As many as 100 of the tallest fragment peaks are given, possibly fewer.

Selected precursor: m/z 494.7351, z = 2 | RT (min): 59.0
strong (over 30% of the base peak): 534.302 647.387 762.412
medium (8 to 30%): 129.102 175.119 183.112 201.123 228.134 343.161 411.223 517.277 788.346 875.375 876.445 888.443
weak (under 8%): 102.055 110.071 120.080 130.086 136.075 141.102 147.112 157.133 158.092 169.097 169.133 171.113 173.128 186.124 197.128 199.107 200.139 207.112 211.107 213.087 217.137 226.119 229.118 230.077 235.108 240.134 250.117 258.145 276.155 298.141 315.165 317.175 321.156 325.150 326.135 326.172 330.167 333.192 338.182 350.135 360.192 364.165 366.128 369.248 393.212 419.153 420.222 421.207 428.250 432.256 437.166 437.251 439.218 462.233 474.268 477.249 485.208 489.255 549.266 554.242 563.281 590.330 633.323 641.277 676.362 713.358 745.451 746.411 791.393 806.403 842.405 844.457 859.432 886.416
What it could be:
1. ISFSDYEK - 0.99
Modified residues: none
Chemical formula: C45H65N9O16
Theoretical neutral mass: 987.4549 Da
Mass error: +0.7 ppm
Precursor neutral mass: 987.456 Da
Order not fixed by the main ion series: none
Fragment matches:
| m/z | ion |
|---|---|
| 102.055 | imm(E) |
| 120.080 | imm(F) |
| 129.102 | y1-H2O |
| 130.086 | y1-NH3 |
| 136.075 | imm(Y) |
| 147.112 | y1 |
| 173.128 | a2 |
| 183.112 | b2-H2O |
| 201.123 | b2 |
| 258.145 | y2-H2O |
| 276.155 | y2 |
| 421.207 | y3-H2O |
| 439.218 | y3 |
| 554.242 | y4 |
| 641.277 | y5 |
| 788.346 | y6 |
| 875.375 | y7 |
Another precursor seems to contribute: TPDLTWEK (2+), giving b2 199.107, y3 462.233, y4 563.281, y5 676.362, y6 791.393, y7 888.443

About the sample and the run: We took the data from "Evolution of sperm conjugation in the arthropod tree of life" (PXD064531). Sample conditions: organism: Cuerna striata; material: spermatostyles (pooled from several males); extract: SDS-PAGE gel slice, in-gel tryptic digest; fraction: gel slice 3. Enzyme used for proteolysis: trypsin. Mass spectrometer: Orbitrap Fusion Lumos.